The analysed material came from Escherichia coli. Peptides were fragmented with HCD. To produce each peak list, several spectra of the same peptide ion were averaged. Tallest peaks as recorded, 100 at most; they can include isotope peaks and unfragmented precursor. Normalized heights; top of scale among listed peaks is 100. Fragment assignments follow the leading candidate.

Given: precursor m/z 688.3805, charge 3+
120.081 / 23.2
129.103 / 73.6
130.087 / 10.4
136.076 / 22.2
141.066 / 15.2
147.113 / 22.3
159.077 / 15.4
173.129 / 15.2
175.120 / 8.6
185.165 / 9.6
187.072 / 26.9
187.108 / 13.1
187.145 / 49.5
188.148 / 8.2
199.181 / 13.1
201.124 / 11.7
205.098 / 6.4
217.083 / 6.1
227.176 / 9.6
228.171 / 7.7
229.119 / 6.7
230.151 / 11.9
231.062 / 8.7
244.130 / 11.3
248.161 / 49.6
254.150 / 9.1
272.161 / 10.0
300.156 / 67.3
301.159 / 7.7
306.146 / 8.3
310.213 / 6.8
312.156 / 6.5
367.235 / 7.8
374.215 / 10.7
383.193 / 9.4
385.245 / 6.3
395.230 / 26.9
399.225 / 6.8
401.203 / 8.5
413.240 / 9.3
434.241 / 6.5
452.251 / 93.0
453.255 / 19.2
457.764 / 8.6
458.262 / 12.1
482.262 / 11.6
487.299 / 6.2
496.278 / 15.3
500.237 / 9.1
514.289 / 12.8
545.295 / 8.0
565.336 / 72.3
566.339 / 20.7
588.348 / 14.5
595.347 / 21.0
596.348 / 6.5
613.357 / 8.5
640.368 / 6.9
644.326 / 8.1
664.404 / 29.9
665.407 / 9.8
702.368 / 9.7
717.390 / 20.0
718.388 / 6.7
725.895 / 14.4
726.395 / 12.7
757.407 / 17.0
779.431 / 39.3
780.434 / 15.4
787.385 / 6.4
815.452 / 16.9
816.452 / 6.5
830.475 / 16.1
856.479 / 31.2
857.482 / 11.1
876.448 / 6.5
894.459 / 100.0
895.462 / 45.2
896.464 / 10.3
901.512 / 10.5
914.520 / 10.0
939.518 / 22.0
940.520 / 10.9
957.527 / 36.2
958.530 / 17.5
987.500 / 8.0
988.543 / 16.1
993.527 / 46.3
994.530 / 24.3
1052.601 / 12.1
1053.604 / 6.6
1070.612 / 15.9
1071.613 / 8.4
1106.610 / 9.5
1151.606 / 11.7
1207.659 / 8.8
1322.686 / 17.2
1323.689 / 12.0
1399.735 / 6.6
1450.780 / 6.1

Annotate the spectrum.
y1 +K	147.11
y2 +T	248.16
y3 +F	395.23
y4 +G	452.25
y5 +I	565.34
y6 +V	664.40
y7 +D	779.43
y8 +D	894.46
y9 +V	993.53
y10 +L	1106.61
y11 +T	1207.66
y12 +D	1322.69
y13 +K	1450.78
y13++	725.90
b2 +AD	187.07
b3 +L	300.16
b4 +L	413.24
b5 +T	514.29
b6 +V	613.36
b8 +KD	856.48
b9 +T	957.53
b10 +L	1070.61
b13 +VDD	1399.74
y1-H2O	129.10
y1-NH3	130.09
y2-H2O	230.15
y4-H2O	434.24
y8-H2O	876.45
y10-NH3++	545.30
b5-H2O	496.28
b6-H2O	595.35
b9-H2O	939.52
b10-H2O	1052.60
a2	159.08
a3	272.16
a4	385.25
TV-CO internal	173.13
LL-CO internal	199.18
TV internal	201.12
GF internal	205.10
DT internal	217.08
LL internal	227.18
VK internal	228.17
DL internal	229.12
DD internal	231.06
KD internal	244.13
GFT internal	306.15
KDTL internal	458.26
immonium F	120.08
b3 iso1	301.16
y4 iso1	453.26
y5 iso1	566.34
b6-H2O iso1	596.35
y6 iso1	665.41
y13++ iso1	726.40
y7 iso1	780.43
b8 iso1	857.48
y8 iso1	895.46
y8 iso2	896.46
b9-H2O iso1	940.52
b9 iso1	958.53
y9 iso1	994.53
b10-H2O iso1	1053.60
b10 iso1	1071.61
y12 iso1	1323.69

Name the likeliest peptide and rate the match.
ADLLTVKDTLVDDVIGFTK - 0.99